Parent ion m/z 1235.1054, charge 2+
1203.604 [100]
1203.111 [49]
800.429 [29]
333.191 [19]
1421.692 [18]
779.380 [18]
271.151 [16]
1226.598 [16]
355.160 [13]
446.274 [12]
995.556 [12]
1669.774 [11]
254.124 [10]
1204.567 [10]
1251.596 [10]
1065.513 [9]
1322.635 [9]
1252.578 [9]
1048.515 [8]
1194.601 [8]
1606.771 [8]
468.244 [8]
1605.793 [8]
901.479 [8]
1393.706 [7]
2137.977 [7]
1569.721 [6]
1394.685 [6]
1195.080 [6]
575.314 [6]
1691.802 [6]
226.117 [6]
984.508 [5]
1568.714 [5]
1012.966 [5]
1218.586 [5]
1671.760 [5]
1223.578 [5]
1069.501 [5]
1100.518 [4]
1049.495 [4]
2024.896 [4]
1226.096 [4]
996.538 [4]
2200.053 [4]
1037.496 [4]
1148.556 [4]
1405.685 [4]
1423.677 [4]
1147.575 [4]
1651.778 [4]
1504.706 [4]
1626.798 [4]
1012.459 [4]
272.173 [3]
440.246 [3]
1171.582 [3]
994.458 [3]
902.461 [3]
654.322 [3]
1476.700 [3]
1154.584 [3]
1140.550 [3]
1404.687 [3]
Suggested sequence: NRPPGAADNTAWAVM(+15.99)TPQELWK [99%]
PTMs: oxidation on M15
Calculated mass: 2468.1907 Da
Error: +2.3 ppm
Matched intensity: 46%
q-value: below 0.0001
Order taken from the database: N1-R2, P3-D8, N9-T10, P17-Q18, W21-K22
Ion assignments: 226.117: internal PGA | 254.124: b2-NH3 | 271.151: b2 | 333.191: y2 | 355.160: internal PQE | 446.274: y3 | 468.244: internal PQEL | 575.314: y4 | 654.322: internal PQELW | 779.380: b8 | 800.429: y6 | 901.479: y7 | 984.508: y8-CH4SO | 994.458: b10 | 1012.459: b19²⁺ | 1012.966: b19²⁺ M+1 | 1048.515: y8 | 1065.513: b11 | 1147.575: y9 | 1226.096: prec-H2O²⁺ | 1226.598: prec-NH3²⁺ | 1251.596: b12 | 1322.635: b13 | 1404.687: y11 | 1405.685: y11 M+1 | 1421.692: b14 | 1568.714: b15 | 1569.721: b15 M+1 | 1651.778: b16-H2O | 1669.774: b16

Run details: The study's record names Homo sapiens and Mus musculus. The proteins had been digested by trypsin. Recorded on Q Exactive.